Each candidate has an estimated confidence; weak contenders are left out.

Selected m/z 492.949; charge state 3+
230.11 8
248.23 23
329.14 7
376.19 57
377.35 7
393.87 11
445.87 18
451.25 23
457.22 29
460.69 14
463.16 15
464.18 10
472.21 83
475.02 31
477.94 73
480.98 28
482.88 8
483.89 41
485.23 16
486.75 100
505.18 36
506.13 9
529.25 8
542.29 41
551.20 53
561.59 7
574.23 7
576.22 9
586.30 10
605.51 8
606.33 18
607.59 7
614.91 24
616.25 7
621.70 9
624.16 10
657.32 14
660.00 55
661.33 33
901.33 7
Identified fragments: 329.14 is b4++; 376.19 is y1; 377.35 is y1 iso1; 393.87 is b5++; 451.25 is b6++; 475.02 is y6++; 477.94 is b7-H2O++; 486.75 is b7++; 505.18 is y2; 506.13 is y2 iso1; 529.25 is b3; 542.29 is b8-H2O++; 551.20 is b8++; 576.22 is y3; 657.32 is b4; 901.33 is b6
Ranked matches:
- [TMT6plex]-SVLQEDAEK[TMT6plex] (99%)
Mods: a TMT 6/10/11-plex tag on the N-terminus and a TMT 6/10/11-plex tag on K9 | Explained intensity: 50% | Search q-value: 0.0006

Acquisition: Species in the dataset: Homo sapiens and Mus musculus. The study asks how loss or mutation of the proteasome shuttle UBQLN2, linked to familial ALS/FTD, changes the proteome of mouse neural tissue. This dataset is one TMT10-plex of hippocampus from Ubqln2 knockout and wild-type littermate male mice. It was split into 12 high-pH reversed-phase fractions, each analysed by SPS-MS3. Digestion enzyme: trypsin. Fragmentation used: CID. Low-resolution MS/MS; allow 0.5 m/z on fragment masses.